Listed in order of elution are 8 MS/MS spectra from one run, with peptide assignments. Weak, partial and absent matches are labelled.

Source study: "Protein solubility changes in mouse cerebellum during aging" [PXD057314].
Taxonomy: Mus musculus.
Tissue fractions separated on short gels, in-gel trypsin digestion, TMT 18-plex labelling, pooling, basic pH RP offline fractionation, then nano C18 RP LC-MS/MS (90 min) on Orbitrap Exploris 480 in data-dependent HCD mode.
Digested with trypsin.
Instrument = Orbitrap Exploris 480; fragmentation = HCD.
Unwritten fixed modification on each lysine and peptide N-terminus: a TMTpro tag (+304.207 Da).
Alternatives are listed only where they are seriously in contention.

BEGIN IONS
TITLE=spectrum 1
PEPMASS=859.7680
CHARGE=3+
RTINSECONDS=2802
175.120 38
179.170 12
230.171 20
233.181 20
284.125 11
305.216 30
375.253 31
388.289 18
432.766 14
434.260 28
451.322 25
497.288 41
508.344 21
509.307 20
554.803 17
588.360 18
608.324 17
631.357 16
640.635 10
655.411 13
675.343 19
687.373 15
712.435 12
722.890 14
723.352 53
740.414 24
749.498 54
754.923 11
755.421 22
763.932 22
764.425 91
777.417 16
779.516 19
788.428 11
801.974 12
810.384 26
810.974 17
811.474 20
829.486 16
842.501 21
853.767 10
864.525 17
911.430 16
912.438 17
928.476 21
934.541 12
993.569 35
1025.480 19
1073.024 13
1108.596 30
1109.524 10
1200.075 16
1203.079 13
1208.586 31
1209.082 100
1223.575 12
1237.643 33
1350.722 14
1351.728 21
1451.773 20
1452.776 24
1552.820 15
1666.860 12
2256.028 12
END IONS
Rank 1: ESSDSTNTTIEDEDAKAR (confidence 0.99)
Peak annotations:
- 175.120: y1
- 749.498: y4
- 375.253: y4²⁺
- 864.525: y5
- 432.766: y5²⁺
- 993.569: y6
- 497.288: y6²⁺
- 1108.596: y7
- 554.803: y7²⁺
- 1237.643: y8
- 1350.722: y9
- 1451.773: y10
- 1552.820: y11
- 1666.860: y12
- 434.260: b1
- 608.324: b3
- 723.352: b4
- 810.384: b5
- 911.430: b6
- 1025.480: b7
- 853.767: prec-H2O³⁺
- 305.216: cleaved tag
- 912.438: b6 iso1
- 1351.728: y9 iso1
- 1452.776: y10 iso1

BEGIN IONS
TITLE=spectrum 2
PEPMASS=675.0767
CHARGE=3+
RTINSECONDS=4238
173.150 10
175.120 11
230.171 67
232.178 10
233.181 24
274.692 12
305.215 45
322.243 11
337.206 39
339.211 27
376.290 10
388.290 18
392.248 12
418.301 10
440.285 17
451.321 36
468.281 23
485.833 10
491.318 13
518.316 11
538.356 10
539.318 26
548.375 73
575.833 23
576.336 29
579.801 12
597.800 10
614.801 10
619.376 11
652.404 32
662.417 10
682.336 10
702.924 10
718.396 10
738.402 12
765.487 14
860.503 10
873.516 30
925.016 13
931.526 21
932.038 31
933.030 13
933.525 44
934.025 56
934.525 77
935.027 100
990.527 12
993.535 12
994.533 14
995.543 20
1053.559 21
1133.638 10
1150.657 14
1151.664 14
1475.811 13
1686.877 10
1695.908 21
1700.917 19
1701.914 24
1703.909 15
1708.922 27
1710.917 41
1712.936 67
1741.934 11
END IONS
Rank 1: SVQTFADKSK (confidence 0.90)
Peak annotations:
- 451.321: y1
- 538.356: y2
- 485.833: y3²⁺
- 652.404: y6²⁺
- 702.924: y7²⁺
- 392.248: b1
- 491.318: b2
- 619.376: b3
- 1053.559: b7
- 305.215: cleaved tag
Probably co-isolated: YAILNRDPNNPK (3+), giving b2 539.318, y2 548.375, y3 662.417, b4 765.487, y5 873.516, b7 1150.657

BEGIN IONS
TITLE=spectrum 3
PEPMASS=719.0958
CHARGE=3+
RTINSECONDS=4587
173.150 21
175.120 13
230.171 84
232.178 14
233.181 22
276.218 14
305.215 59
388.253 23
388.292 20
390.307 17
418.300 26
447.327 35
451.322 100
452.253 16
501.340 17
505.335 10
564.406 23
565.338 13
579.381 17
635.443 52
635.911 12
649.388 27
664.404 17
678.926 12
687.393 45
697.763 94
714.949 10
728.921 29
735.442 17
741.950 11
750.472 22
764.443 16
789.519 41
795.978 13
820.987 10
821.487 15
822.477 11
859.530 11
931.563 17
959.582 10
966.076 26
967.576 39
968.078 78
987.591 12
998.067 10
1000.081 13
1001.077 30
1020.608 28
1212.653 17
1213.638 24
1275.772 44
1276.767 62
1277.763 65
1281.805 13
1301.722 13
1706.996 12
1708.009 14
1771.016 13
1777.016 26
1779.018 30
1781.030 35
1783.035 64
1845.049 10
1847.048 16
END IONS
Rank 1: M[Oxidation]IYASSKDAIK (confidence 0.90)
Peak annotations:
- 451.322: y1
- 564.406: y2
- 635.443: y3
- 750.472: y4
- 678.926: y7²⁺
- 795.978: y9²⁺
- 452.253: b1
- 565.338: b2
- 501.340: b2-CH4SO
- 664.404: b3-CH4SO
- 735.442: b4-CH4SO
- 822.477: b5-CH4SO
- 697.763: prec-CH4SO³⁺
- 305.215: cleaved tag
Probably co-isolated: ISGSPLQK (2+), giving b2 505.335, y2 579.381, b4 649.388, y4 789.519, b6 859.530, b7 987.591, y7 1020.608

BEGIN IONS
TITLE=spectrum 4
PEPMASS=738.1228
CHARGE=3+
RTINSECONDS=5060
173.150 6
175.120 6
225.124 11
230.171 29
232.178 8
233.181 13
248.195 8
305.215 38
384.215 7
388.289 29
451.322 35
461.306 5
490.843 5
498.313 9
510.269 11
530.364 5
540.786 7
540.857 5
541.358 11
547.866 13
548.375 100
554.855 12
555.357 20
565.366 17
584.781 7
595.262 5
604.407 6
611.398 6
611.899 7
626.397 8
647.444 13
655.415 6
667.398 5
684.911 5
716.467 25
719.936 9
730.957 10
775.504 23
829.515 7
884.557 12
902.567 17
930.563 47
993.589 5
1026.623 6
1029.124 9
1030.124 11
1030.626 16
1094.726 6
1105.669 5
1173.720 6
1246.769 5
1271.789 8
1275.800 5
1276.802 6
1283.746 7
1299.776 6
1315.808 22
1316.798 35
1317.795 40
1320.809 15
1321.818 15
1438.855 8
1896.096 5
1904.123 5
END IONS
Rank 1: NKSGIISEPLNK (confidence 0.90)
Peak annotations:
- 451.322: y1
- 565.366: y2
- 775.504: y4
- 498.313: b4²⁺
- 554.855: b5²⁺
- 611.398: b6²⁺
- 305.215: cleaved tag
- 611.899: b6²⁺ iso1

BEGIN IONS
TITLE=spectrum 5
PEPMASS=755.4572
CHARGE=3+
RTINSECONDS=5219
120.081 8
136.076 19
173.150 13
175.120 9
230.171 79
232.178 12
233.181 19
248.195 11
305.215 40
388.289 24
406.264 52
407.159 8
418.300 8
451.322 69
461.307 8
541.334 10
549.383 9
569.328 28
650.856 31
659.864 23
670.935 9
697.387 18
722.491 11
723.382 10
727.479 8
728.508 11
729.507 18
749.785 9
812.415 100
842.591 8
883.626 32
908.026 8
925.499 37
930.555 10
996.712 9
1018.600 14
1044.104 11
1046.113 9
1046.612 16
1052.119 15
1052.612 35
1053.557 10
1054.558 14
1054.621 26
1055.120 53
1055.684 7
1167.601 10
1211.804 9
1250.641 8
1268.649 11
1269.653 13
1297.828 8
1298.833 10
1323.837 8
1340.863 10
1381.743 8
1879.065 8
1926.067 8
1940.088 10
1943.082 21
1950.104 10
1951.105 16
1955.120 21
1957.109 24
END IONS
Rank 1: TYQDIQNTIKK (confidence 0.99)
Peak annotations:
- 451.322: y1
- 883.626: y2
- 996.712: y3
- 549.383: y4²⁺
- 1211.804: y5
- 406.264: b1
- 569.328: b2
- 697.387: b3
- 812.415: b4
- 925.499: b5
- 1053.557: b6
- 1167.601: b7
- 1268.649: b8
- 1381.743: b9
- 1250.641: b8-H2O
- 541.334: a2
- 749.785: prec-NH3³⁺
- 407.159: internal-YQD
- 136.076: Imm-Y
- 305.215: cleaved tag
- 1269.653: b8 iso1

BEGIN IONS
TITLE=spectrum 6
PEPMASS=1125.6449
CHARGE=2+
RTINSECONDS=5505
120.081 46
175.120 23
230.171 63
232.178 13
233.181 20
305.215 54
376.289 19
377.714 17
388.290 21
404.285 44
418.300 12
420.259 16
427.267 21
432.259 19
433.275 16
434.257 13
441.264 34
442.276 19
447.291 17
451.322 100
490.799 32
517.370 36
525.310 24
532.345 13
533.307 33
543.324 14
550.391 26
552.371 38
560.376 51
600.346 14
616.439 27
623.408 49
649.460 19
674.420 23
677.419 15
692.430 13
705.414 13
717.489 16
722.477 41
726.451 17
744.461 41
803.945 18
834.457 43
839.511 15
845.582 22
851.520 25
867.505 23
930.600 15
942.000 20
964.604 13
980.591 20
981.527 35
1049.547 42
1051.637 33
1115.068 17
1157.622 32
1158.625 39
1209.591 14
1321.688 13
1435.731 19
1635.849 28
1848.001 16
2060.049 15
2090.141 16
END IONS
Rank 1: VLVTVNYPPTITDVTSAR (confidence 0.90)
Peak annotations:
- 175.120: y1
- 533.307: y5
- 1157.622: y11
- 404.285: b1
- 517.370: b2
- 616.439: b3
- 717.489: b4
- 930.600: b6
- 376.289: a1
- 305.215: cleaved tag
- 1158.625: y11 iso1

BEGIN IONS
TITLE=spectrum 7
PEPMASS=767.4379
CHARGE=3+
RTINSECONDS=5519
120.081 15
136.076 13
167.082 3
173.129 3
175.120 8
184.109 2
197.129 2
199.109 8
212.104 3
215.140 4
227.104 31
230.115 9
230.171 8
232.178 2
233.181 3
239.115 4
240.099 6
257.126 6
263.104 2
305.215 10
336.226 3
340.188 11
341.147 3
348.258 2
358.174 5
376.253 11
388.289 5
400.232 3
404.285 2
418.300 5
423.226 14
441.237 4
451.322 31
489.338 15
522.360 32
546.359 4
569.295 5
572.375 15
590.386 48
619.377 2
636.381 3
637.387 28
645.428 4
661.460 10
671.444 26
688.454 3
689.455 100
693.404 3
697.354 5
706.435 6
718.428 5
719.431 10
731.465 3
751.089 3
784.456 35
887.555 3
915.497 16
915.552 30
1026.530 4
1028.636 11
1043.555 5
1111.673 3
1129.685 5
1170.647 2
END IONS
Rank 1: ALTVPELTQQMFDAK (confidence 0.99)
Peak annotations:
- 451.322: y1
- 522.360: y2
- 637.387: y3
- 784.456: y4
- 915.497: y5
- 1043.555: y6
- 376.253: b1
- 489.338: b2
- 590.386: b3
- 689.455: b4
- 915.552: b6
- 1028.636: b7
- 1129.685: b8
- 619.377: y3-H2O
- 1026.530: y6-NH3
- 572.375: b3-H2O
- 671.444: b4-H2O
- 1111.673: b8-H2O
- 348.258: a1
- 661.460: a4
- 887.555: a6
- 197.129: internal-VP
- 199.109: internal-PE-CO
- 212.104: internal-TQ-H2O
- 215.140: internal-LT
- 227.104: internal-PE
- 230.115: internal-TQ
- 257.126: internal-QQ
- 263.104: internal-FD
- 340.188: internal-PEL
- 358.174: internal-TQQ
- 441.237: internal-PELT
- 569.295: internal-PELTQ
- 697.354: internal-PELTQQ
- 120.081: Imm-F
- 305.215: cleaved tag

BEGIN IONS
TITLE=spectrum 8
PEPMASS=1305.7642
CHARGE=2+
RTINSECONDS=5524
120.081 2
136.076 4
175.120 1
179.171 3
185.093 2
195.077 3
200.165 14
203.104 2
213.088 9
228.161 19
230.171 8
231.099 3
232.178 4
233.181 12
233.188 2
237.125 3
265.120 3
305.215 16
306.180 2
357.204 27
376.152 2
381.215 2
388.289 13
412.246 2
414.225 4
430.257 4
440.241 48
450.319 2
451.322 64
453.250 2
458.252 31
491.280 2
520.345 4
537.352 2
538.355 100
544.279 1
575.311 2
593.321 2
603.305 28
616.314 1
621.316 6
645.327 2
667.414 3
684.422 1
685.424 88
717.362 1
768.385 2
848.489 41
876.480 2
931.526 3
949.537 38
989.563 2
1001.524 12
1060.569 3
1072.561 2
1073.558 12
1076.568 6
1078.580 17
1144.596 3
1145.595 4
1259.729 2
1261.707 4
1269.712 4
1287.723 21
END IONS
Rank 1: ADISANIYPDINIITGALK (confidence 0.60)
Peak annotations:
- 451.322: y1
- 491.280: b2
- 876.480: b6
- 989.563: b7
- 136.076: Imm-Y
- 305.215: cleaved tag